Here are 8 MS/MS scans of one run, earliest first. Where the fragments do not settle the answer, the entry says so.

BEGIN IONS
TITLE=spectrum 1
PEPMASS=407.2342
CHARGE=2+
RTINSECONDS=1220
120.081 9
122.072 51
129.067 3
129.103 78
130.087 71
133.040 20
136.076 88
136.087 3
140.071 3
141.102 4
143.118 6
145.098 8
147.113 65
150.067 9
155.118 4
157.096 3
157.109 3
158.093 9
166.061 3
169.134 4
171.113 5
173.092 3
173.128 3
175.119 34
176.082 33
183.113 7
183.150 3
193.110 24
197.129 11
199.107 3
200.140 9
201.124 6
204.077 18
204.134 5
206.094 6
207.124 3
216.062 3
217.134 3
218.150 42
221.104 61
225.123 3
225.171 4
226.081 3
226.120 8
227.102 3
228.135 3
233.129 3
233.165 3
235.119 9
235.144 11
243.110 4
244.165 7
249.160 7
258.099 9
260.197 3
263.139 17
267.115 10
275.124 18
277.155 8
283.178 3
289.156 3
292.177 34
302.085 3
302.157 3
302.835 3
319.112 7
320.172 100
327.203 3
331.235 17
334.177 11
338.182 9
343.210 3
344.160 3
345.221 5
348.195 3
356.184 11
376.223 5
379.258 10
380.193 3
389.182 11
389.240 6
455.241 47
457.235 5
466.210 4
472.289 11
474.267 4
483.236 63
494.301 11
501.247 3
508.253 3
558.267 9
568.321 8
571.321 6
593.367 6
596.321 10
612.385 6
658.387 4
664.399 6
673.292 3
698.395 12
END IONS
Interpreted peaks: no assignments
Ranked matches: no peptide assigned

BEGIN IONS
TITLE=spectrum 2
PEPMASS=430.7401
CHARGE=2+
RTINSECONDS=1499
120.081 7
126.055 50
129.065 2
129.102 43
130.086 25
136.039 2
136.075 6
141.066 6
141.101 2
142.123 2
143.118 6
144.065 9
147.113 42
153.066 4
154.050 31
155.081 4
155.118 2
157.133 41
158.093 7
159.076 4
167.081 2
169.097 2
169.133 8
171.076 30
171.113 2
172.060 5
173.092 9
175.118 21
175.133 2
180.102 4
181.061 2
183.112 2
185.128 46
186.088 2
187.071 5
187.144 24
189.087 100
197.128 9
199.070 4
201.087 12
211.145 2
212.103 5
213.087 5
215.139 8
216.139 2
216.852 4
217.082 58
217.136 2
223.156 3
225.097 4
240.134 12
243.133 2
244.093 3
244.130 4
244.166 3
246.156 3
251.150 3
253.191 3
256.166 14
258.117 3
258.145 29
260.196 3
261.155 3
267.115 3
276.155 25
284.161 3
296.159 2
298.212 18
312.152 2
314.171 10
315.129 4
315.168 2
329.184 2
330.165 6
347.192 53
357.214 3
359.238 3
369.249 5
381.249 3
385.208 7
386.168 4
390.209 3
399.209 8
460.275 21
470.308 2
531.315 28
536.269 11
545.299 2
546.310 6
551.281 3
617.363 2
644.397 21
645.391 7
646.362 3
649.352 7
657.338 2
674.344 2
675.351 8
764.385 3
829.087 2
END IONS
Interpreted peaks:
147.113 → y1
276.155 → y2
347.192 → y3
460.275 → y4
531.315 → y5
644.397 → y6
217.082 → b2
330.165 → b3
129.102 → y1-H2O
130.086 → y1-NH3
258.145 → y2-H2O
329.184 → y3-H2O
199.070 → b2-H2O
312.152 → b3-H2O
189.087 → a2
256.166 → AIA internal
296.159 → ELA-H2O internal
298.212 → LAI internal
314.171 → ELA internal
369.249 → LAIA internal
385.208 → AIAE internal
Ranked matches:
  SELAIAEK (prob. 0.95)
Calculated mass: 859.4651 Da
Mass error: +0.6 ppm
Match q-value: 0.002
Order not shown by the fragments: S1-E2

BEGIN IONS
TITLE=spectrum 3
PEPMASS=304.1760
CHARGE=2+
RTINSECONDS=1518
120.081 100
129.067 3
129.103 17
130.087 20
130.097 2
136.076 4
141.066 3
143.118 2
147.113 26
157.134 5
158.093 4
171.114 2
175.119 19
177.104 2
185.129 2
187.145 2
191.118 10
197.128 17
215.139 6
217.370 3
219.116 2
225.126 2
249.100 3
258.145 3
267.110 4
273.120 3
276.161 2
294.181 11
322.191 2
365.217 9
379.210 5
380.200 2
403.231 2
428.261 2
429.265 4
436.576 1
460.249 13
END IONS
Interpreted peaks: no assignments
Ranked matches: unassigned

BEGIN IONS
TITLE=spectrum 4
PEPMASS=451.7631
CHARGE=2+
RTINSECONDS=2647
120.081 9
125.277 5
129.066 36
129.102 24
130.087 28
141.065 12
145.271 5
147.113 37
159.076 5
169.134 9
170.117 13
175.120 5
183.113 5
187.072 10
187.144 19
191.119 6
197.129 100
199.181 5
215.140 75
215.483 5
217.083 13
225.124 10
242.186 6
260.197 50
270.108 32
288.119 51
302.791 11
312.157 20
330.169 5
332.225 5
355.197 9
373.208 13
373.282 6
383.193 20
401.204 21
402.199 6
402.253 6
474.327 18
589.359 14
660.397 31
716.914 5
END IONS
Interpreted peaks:
147.113 → y1
260.197 → y2
373.282 → y3
474.327 → y4
589.359 → y5
660.397 → y6
129.102 → y1-H2O
130.087 → y1-NH3
242.186 → y2-H2O
225.124 → b2-H2O
215.140 → a2
270.108 → ADT-H2O internal
288.119 → ADT internal
312.157 → DTI-H2O internal
330.169 → DTI internal
401.204 → IADT internal
Ranked matches:
  EIADTIIK (prob. 0.98)
Calculated mass: 901.5120 Da
Mass error: -0.4 ppm
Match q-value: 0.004
Order not shown by the fragments: E1-I2

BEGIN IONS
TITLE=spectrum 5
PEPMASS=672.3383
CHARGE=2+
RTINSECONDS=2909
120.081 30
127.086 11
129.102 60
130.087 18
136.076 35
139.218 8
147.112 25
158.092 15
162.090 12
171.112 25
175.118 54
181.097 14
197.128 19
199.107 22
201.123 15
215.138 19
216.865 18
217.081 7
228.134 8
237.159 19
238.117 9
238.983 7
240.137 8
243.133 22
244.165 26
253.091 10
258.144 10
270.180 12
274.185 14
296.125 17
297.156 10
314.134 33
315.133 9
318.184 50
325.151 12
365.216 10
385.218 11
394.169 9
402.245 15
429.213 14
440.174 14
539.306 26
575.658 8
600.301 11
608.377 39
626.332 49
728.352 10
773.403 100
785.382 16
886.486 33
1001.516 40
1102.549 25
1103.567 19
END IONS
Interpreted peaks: no assignments
Ranked matches: none found

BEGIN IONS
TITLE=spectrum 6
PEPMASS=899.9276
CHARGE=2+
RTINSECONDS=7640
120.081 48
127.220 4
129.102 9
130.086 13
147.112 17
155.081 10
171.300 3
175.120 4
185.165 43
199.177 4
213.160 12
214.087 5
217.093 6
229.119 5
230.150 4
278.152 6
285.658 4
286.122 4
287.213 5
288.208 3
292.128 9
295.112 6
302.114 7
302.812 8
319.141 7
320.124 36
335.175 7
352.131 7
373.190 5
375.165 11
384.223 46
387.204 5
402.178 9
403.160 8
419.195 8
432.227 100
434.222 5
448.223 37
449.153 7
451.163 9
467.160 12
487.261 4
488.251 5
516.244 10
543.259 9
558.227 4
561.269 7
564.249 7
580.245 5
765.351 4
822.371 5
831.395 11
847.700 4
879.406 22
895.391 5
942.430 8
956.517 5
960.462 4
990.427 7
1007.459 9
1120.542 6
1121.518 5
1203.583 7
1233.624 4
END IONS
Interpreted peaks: no assignments
Ranked matches: no peptide assigned

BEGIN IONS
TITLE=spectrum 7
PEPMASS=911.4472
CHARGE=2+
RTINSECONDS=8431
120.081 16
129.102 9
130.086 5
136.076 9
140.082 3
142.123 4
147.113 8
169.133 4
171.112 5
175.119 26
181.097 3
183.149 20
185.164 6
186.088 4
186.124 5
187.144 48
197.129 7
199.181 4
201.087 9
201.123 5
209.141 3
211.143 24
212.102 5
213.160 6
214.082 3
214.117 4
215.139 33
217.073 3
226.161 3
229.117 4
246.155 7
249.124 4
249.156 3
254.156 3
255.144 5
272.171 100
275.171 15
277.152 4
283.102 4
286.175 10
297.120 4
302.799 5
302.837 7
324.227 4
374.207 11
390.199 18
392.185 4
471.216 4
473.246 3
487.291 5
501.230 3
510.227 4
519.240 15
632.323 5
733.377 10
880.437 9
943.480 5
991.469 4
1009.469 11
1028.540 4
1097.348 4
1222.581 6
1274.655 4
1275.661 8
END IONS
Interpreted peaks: no assignments
Ranked matches: unidentified

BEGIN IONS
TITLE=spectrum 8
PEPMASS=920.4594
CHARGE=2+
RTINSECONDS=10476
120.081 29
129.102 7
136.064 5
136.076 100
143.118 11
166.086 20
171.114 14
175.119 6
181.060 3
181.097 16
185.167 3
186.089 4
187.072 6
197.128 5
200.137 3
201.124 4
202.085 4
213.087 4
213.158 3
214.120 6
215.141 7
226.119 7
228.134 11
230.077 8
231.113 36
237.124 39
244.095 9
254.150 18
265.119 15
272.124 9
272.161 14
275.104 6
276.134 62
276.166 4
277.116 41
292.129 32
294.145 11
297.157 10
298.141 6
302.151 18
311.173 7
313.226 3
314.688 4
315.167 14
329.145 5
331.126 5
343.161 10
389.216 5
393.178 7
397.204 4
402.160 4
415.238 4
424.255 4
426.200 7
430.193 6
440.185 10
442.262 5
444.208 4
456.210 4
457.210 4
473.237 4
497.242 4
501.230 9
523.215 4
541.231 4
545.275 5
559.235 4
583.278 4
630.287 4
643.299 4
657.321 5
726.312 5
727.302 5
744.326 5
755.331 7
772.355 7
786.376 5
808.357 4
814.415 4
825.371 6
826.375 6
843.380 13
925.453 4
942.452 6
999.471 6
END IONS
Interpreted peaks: no assignments
Ranked matches: not identified

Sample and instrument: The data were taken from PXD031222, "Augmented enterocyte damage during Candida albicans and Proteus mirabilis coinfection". The study covers Candida albicans and Proteus mirabilis HI4320. The study asks why coinfection of enterocytes with Candida albicans and Proteus mirabilis causes more host cell damage than either microbe alone. For proteomics, P. mirabilis was grown in plain cell culture medium (KBM) or in Candida-conditioned KBM (CCM) for 5 h. Bacterial pellets (proteome) and supernatants (secretome) were analysed to compare hemolysin HpmA abundance. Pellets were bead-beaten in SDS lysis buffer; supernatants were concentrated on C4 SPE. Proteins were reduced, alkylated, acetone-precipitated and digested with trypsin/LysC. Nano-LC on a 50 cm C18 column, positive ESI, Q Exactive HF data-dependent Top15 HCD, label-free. Sample details: strain: HI4320; medium: KBM cell culture medium; treatment: none (unconditioned medium); time: 5 h. enzyme=trypsin. For these measurements the instrument was Q Exactive HF.